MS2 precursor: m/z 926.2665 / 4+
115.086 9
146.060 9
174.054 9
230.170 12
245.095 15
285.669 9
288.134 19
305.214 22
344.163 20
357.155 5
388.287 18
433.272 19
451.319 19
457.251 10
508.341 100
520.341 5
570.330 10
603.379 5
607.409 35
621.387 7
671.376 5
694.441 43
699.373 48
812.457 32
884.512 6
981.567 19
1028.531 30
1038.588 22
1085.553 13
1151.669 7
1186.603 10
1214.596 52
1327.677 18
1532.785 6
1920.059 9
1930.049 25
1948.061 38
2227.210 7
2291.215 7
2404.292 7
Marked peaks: {"y1": 451.32, "y2": 508.34, "y3": 607.41, "y4": 694.44, "y5": 884.51, "y6": 981.57, "y7": 1038.59, "y8": 1151.67, "b1": 433.27, "b2": 570.33, "b2++": 285.67, "b3": 699.37, "b4": 812.46, "b6": 1028.53, "b7": 1085.55, "b8": 1214.60, "b9": 1327.68, "b12": 1948.06, "b15": 2291.22, "b16": 2404.29, "b12-H2O": 1930.05, "b15-CH4SO": 2227.21, "a3": 671.38, "a8": 1186.60, "a12": 1920.06, "internal PM(ox)": 245.10, "internal PW(kyn)": 288.13, "internal PM(ox)V": 344.16, "internal PM(ox)VL": 457.25, "internal SK(tmtpro)": 520.34, "internal TSK(tmtpro)-H2O": 603.38, "internal TSK(tmtpro)": 621.39, "whole tag": 305.21}
Candidate peptides:
1) (tmtpro)-QHEITDGEITSK(tmtpro)PM(ox)VLFLGPW(kyn)SVGK(tmtpro) 0.55
2) (tmtpro)-QHEITDGEITSK(tmtpro)P(ox)MVLFLGPW(kyn)SVGK(tmtpro) 0.30
Too few site-determining ions to place the modification firmly.
Protein match: Sarcalumenin (Srl, Q7TQ48)
Neutral mass: 3701.037 Da

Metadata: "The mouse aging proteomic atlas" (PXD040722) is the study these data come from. Sample from Mus musculus. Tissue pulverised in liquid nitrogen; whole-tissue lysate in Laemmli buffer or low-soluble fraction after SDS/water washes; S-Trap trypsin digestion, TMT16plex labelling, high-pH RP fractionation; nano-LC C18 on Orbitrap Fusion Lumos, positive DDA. Sample details: strain: C57BL/6J; genotype: wild type; mixed in run: ages 6, 15, 24 and 30 months. Digestion was done with trypsin. MS used: Orbitrap Fusion Lumos.